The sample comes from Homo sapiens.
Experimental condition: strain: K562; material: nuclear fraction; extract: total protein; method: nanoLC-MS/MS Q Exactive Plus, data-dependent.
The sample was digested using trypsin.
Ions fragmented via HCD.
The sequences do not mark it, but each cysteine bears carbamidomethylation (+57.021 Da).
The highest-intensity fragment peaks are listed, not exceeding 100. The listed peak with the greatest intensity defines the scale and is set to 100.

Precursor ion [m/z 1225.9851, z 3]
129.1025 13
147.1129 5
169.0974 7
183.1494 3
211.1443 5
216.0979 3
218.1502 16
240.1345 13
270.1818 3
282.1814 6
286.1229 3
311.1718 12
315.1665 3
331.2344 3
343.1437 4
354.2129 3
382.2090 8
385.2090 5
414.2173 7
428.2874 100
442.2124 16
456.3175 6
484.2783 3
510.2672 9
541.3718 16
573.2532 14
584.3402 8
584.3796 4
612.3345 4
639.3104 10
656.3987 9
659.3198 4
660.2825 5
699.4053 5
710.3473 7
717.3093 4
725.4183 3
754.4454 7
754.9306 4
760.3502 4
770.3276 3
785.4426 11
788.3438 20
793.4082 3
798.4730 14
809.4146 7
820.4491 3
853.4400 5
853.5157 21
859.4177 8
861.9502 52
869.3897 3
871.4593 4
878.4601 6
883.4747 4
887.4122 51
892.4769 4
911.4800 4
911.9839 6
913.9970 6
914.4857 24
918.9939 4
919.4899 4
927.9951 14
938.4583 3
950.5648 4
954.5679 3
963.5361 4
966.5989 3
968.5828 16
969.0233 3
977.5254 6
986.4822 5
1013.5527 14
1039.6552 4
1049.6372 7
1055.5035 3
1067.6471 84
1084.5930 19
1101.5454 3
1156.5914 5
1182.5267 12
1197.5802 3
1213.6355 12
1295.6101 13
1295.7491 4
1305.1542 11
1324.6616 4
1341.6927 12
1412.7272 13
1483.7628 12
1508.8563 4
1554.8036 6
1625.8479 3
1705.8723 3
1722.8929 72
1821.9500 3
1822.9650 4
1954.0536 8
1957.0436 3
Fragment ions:
* 147.1129 = y_1
* 218.1502 = y_2
* 331.2344 = y_3
* 428.2874 = y_4
* 541.3718 = y_5
* 656.3987 = y_6
* 785.4426 = y_7
* 914.4857 = y_8
* 1013.5527 = y_9
* 1084.5930 = y_10
* 1213.6355 = y_11
* 1341.6927 = y_12
* 1412.7272 = y_13
* 1483.7628 = y_14
* 1554.8036 = y_15
* 1625.8479 = y_16
* 1722.8929 = y_17
* 861.9502 = y_17(2+)
* 1821.9500 = y_18
* 911.4800 = y_18(2+)
* 1305.1542 = y_27(2+)
* 456.3175 = b_4
* 584.3796 = b_5
* 699.4053 = b_6
* 798.4730 = b_7
* 968.5828 = b_9
* 1067.6471 = b_10
* 1295.7491 = b_12
* 1508.8563 = b_15
* 754.9306 = b_15(2+)
* 820.4491 = b_16(2+)
* 892.4769 = b_18(2+)
* 927.9951 = b_19(2+)
* 1954.0536 = b_20
* 977.5254 = b_20(2+)
* 129.1025 = y_1-H2O
* 1324.6616 = y_12-NH3
* 1705.8723 = y_17-NH3
* 853.4400 = y_17-NH3(2+)
* 950.5648 = b_9-H2O
* 1049.6372 = b_10-H2O
* 883.4747 = b_18-H2O(2+)
* 918.9939 = b_19-H2O(2+)
* 919.4899 = b_19-NH3(2+)
* 969.0233 = b_20-NH3(2+)
* 1039.6552 = a_10
* 169.0974 = internal PA
* 183.1494 = internal IP-CO
* 211.1443 = internal IP
* 216.0979 = internal SGA
* 240.1345 = internal PAA
* 270.1818 = internal VGL
* 282.1814 = internal PIA
* 286.1229 = internal PMG
* 311.1718 = internal PAAA
* 315.1665 = internal SGAV
* 343.1437 = internal PMGG
* 382.2090 = internal PAAAA
* 385.2090 = internal DVGL
* 442.2124 = internal PMGGV
* 510.2672 = internal PAAAAQ
* 573.2532 = internal PMGGVM
* 911.9839 = y_18(2+)+i
* 1822.9650 = y_18+i
Possible identities:
* TLKIQDVGLVPMGGVMSGAVPAAAAQEAVEEDIPIAK [very strong]
PTMs: none
Molecular formula: C161H271N41O52S2
Theoretical neutral mass: 3674.9263 Da
Matched intensity: 75%
Source protein: Large ribosomal subunit protein bL12m (MRPL12, P52815)
Position in protein: 89-125
Precursor neutral mass: 3674.933 Da